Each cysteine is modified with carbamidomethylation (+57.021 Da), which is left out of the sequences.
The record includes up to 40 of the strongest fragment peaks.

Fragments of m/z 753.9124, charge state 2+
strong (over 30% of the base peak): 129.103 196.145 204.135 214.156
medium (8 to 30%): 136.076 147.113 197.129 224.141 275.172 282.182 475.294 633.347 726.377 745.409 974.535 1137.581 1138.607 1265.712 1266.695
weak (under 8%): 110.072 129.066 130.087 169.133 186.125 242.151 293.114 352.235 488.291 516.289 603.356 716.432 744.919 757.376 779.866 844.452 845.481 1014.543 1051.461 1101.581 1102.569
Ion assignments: y1 +K (147.113) | y2 +G (204.135) | y3 +A (275.172) | y5 +SL (475.294) | y6 +Q (603.356) | y7 +L (716.432) | y8 +E (845.481) | y10 +YE (1137.581) | y11²⁺ +K (633.347) | b2 +QI (242.151) | y1-H2O (129.103) | y1-NH3 (130.087) | y2-H2O (186.125) | b2-H2O (224.141) | b3-H2O (352.235) | b4-NH3 (516.289) | b8-H2O (1014.543) | a2 (214.156) | prec-H2O²⁺ (744.919) | prec-NH3²⁺ (745.409) | internal AG (129.066) | internal YE (293.114) | immonium Y (136.076)
Ranked matches:
#1 QIKYEELQSLAGK (confident)
Elemental formula: C67H111N17O22 | Mass error: +0.9 ppm | From protein: Keratin, type II cytoskeletal 8 (KRT8, P05787) | Taxon: Homo sapiens | Neutral mass: 1505.810 Da

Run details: Derived from Homo sapiens. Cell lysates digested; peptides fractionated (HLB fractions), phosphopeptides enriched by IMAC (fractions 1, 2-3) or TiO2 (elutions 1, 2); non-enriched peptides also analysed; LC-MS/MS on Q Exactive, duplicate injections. Conditions of this sample: material: cultured colon cancer cells; method: Q Exactive LC-MS/MS. Fragmentation was carried out by HCD.